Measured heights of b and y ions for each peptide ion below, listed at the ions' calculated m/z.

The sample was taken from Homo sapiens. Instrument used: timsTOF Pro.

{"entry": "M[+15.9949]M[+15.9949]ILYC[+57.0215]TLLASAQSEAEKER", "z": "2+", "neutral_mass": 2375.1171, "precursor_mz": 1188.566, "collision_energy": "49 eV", "peaks": [[304.162, 100, "y2"], [295.078, 95, "b2"], [684.310, 70, "b5"], [761.379, 69, "y6"], [521.246, 68, "b4"], [1205.576, 65, "y11"], [1171.556, 64, "b9"], [408.162, 62, "b3"], [632.336, 58, "y5"], [844.340, 53, "b6"], [1047.506, 48, "y9"], [1318.660, 44, "y12"], [1134.539, 43, "y10"], [432.257, 34, "y3"], [561.299, 34, "y4"], [1058.472, 29, "b8"], [1242.593, 12, "b10"], [848.411, 11, "y7"]]}

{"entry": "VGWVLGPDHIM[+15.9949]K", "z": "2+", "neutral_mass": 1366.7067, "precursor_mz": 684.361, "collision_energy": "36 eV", "peaks": [[442.245, 100, "b4"], [544.291, 45, "y4"], [813.392, 44, "y7"], [926.476, 43, "y8"], [294.148, 31, "y2"], [756.371, 28, "y6"], [1025.545, 28, "y9"], [343.176, 23, "b3"], [555.329, 23, "b5"]]}

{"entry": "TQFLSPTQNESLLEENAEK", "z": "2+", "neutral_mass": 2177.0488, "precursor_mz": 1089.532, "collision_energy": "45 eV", "peaks": [[590.278, 100, "y5"], [377.182, 99, "b3"], [577.298, 96, "b5"], [490.266, 54, "b4"], [230.114, 50, "b2"], [719.321, 50, "y6"], [903.457, 45, "b8"], [1601.765, 42, "y14"], [775.398, 37, "b7"], [832.405, 36, "y7"], [461.235, 31, "y4"], [276.155, 25, "y2"], [1032.521, 25, "y9"], [1233.575, 17, "b11"], [1459.743, 16, "b13"], [1146.543, 16, "b10"], [674.351, 14, "b6"], [1275.606, 14, "y11"], [945.489, 7, "y8"]]}

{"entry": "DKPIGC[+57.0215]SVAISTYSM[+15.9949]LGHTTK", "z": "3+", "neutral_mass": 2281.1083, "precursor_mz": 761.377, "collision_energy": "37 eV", "peaks": [[577.779, 100, "y10^2"], [890.440, 90, "y8"], [248.160, 82, "y2"], [762.890, 76, "y14^2"], [486.267, 75, "y4"], [1017.985, 75, "b19^2"], [740.361, 74, "b14^2"], [713.356, 71, "y13^2"], [806.406, 66, "y15^2"], [1020.000, 64, "y19^2"], [1154.551, 62, "y10"], [349.208, 60, "y3"], [677.837, 57, "y12^2"], [928.456, 56, "b9"], [454.266, 49, "b4"], [803.408, 49, "y7"], [1053.503, 47, "y9"], [621.295, 46, "y11^2"], [341.182, 44, "b3"], [914.932, 44, "y17^2"], [511.287, 43, "b5"], [1041.540, 39, "b10"], [1128.572, 37, "b11"], [857.419, 35, "b8"], [656.373, 32, "y6"], [244.129, 31, "b2"], [1241.583, 27, "y11"], [967.461, 26, "b18^2"], [543.289, 21, "y5"], [527.255, 19, "y9^2"], [1229.620, 10, "b12"]]}

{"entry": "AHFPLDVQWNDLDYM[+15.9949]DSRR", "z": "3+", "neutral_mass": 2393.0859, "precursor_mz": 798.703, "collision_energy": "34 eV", "peaks": [[356.172, 100, "b3"], [1019.968, 79, "y16^2"], [418.252, 60, "y3"], [776.365, 54, "b13^2"], [857.897, 49, "b14^2"], [988.928, 47, "b16^2"], [536.248, 41, "y8^2"], [1093.502, 40, "y17^2"], [1323.612, 39, "b11"], [209.103, 36, "b2"], [422.193, 35, "y6^2"], [857.386, 34, "y13^2"], [681.336, 31, "b6"], [1071.489, 31, "y8"], [604.796, 27, "b10^2"], [780.404, 27, "b7"], [650.783, 26, "y10^2"], [533.279, 25, "y4"], [971.442, 22, "y15^2"], [1208.585, 19, "b10"], [743.823, 19, "y11^2"], [843.378, 12, "y6"], [1094.542, 5, "b9"]]}

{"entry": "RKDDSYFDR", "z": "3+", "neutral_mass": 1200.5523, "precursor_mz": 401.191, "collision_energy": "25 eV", "peaks": [[290.146, 100, "y2"], [515.257, 88, "b4"], [600.278, 87, "y4"], [437.214, 57, "y3"], [285.203, 54, "b2"], [602.289, 52, "b5"], [687.310, 42, "y5"], [400.230, 36, "b3"], [765.353, 31, "b6"]]}

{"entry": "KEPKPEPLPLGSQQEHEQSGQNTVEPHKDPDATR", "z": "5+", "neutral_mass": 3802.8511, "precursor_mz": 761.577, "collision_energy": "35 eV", "peaks": [[460.266, 100, "b8^2"], [518.762, 45, "y9^2"], [470.236, 44, "y8^2"], [583.283, 44, "y10^2"], [1004.970, 43, "y18^2"], [1073.499, 41, "y19^2"], [802.405, 41, "y7"], [403.724, 40, "b7^2"], [637.361, 39, "b12^2"], [740.363, 39, "y13^2"], [674.310, 37, "y6"], [709.388, 35, "b6"], [559.283, 34, "y5"], [355.198, 32, "b3"], [806.441, 31, "b7"], [1338.106, 30, "y24^2"], [347.204, 29, "y3"], [1365.676, 24, "y12"], [1163.077, 17, "b21^2"], [919.525, 12, "b8"], [1036.517, 6, "y9"]]}

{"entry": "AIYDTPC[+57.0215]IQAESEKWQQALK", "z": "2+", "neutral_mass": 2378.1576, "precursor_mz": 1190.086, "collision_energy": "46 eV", "peaks": [[564.266, 100, "b5"], [773.430, 92, "y6"], [1062.492, 75, "b9"], [934.434, 62, "b8"], [821.350, 60, "b7"], [1445.738, 60, "y12"], [587.351, 56, "y5"], [1117.600, 40, "y9"], [459.293, 32, "y4"], [1262.572, 21, "b11"]]}

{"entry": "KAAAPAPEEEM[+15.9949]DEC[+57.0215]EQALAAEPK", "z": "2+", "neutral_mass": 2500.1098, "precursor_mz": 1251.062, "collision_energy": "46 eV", "peaks": [[373.208, 100, "y3"], [444.245, 65, "y4"], [515.282, 40, "y5"], [827.462, 39, "y8"], [994.484, 28, "b10"], [510.303, 17, "b6"]]}

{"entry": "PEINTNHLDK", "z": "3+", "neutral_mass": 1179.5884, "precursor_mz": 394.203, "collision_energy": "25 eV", "peaks": [[727.373, 100, "y6"], [227.103, 94, "b2"], [454.230, 93, "b4"], [262.140, 90, "y2"], [403.693, 68, "b7^2"], [555.277, 64, "b5"], [340.187, 63, "b3"], [626.326, 59, "y5"], [542.275, 53, "y9^2"], [669.320, 52, "b6"], [841.416, 51, "y7"], [512.283, 31, "y4"], [375.224, 21, "y3"], [806.379, 11, "b7"]]}

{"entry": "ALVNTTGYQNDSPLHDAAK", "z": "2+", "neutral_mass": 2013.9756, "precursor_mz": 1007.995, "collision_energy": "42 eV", "peaks": [[289.187, 100, "y3"], [218.150, 87, "y2"], [1067.512, 67, "y10"], [820.420, 60, "b8"], [657.357, 59, "b7"], [499.287, 56, "b5"], [948.479, 35, "b9"], [284.197, 33, "b3"], [1062.521, 31, "b10"], [838.442, 29, "y8"], [541.273, 28, "y5"], [751.410, 28, "y7"]]}

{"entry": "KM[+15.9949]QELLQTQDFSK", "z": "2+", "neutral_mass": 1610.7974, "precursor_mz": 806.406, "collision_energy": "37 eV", "peaks": [[759.407, 100, "b6"], [533.239, 98, "b4"], [853.405, 92, "y7"], [624.299, 71, "y5"], [276.138, 67, "b2"], [966.489, 67, "y8"], [1079.573, 66, "y9"], [404.196, 64, "b3"], [646.323, 64, "b5"], [496.240, 60, "y4"], [725.346, 59, "y6"], [234.145, 53, "y2"], [887.466, 40, "b7"], [381.213, 36, "y3"], [1336.674, 33, "y11"], [988.513, 15, "b8"], [1208.616, 14, "y10"]]}

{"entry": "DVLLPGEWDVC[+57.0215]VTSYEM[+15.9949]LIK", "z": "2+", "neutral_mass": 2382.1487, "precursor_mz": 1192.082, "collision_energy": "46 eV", "peaks": [[441.271, 100, "b4"], [328.187, 97, "b3"], [215.103, 66, "b2"], [812.422, 54, "y6"], [910.467, 51, "b8"], [1124.562, 47, "b10"], [373.281, 46, "y3"], [649.359, 39, "y5"], [595.345, 38, "b6"], [1000.502, 30, "y8"], [724.388, 30, "b7"], [899.454, 28, "y7"], [1099.570, 27, "y9"], [538.324, 25, "b5"], [1025.494, 18, "b9"], [1259.601, 18, "y10"], [1659.776, 15, "y13"], [520.316, 8, "y4"], [1383.661, 8, "b12"], [1473.696, 7, "y12"], [1284.593, 6, "b11"], [1358.669, 6, "y11"]]}